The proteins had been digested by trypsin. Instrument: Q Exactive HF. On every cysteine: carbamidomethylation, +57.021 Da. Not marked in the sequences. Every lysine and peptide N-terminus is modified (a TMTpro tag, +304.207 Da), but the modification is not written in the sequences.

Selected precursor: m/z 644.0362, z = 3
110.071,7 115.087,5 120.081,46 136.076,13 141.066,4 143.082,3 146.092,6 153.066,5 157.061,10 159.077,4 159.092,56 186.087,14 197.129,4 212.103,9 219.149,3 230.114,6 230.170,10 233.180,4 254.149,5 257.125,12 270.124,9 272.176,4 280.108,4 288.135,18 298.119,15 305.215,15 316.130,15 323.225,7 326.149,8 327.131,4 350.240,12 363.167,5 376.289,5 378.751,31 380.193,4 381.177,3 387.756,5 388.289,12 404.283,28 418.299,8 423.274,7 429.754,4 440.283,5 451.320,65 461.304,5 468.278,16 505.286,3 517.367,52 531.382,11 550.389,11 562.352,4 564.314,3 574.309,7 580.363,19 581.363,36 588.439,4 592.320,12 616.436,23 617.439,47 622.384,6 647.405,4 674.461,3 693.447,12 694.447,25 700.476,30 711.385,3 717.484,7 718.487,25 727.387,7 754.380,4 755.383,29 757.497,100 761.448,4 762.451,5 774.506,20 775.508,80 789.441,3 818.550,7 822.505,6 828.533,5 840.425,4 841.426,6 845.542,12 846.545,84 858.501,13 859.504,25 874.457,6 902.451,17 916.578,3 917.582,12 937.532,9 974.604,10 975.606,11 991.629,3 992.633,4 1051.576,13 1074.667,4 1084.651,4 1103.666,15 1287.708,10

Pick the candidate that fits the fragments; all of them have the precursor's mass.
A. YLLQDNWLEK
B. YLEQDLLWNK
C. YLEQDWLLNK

Answer: A, YLLQDNWLEK.

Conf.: 99%
Peak assignments: 451.320 -> y1 +K; 580.363 -> y2 +E; 693.447 -> y3 +L; 468.278 -> b1 +Y; 581.363 -> b2 +L; 694.447 -> b3 +L; 822.505 -> b4 +Q; 937.532 -> b5 +D; 1051.576 -> b6 +N; 562.352 -> y2-H2O; 440.283 -> a1; 136.076 -> immonium Y; 159.092 -> immonium W; 305.215 -> whole tag